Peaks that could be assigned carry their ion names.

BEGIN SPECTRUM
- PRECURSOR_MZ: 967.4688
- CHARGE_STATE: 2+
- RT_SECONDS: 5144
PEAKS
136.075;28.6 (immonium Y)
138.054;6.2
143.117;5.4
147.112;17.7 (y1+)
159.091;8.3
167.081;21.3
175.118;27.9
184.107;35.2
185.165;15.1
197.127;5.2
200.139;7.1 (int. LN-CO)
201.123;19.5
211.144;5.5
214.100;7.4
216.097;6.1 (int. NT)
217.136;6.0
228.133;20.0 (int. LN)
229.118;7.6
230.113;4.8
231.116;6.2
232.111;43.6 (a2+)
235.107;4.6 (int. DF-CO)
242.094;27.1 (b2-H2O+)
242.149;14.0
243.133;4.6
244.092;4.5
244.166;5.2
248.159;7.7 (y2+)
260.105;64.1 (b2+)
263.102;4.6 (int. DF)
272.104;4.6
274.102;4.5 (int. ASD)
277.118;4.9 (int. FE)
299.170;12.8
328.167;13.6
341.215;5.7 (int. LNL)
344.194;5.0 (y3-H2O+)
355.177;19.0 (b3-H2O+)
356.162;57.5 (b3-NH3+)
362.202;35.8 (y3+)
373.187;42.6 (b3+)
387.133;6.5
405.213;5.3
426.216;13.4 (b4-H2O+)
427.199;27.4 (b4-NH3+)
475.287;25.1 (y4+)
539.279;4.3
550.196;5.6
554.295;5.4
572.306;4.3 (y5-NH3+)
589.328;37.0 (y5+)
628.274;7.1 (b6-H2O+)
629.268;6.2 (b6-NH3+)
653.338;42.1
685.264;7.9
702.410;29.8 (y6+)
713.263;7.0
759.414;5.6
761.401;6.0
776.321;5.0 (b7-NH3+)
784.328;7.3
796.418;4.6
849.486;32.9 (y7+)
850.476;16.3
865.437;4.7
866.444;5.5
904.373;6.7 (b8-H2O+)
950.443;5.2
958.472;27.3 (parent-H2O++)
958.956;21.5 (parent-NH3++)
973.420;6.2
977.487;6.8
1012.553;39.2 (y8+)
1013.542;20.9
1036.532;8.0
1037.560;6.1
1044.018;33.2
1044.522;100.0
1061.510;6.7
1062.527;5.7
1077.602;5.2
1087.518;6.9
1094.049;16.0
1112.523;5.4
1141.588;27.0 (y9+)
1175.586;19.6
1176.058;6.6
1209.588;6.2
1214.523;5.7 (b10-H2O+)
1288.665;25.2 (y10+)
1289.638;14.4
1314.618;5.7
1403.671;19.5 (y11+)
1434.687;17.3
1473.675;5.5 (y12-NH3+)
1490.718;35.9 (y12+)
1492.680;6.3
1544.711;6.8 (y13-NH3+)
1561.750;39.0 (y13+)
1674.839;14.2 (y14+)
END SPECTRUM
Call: QMIASDFEYFLNLNTK
Reliability: firm
PTMs: none
Molecular formula: C88H132N20O27S
Theoretical neutral mass: 1932.9292 Da
From protein: Cullin family profile domain-containing protein (100123007, A0A7M7HA55)
Protein positions: 388-403
Taxon: Nasonia vitripennis
Stretches of unproven order: Q1-M2

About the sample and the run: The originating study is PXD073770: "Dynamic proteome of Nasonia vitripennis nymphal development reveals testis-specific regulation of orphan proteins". The material is from Nasonia vitripennis. Cleaved with trypsin. Instrument | Q Exactive HF.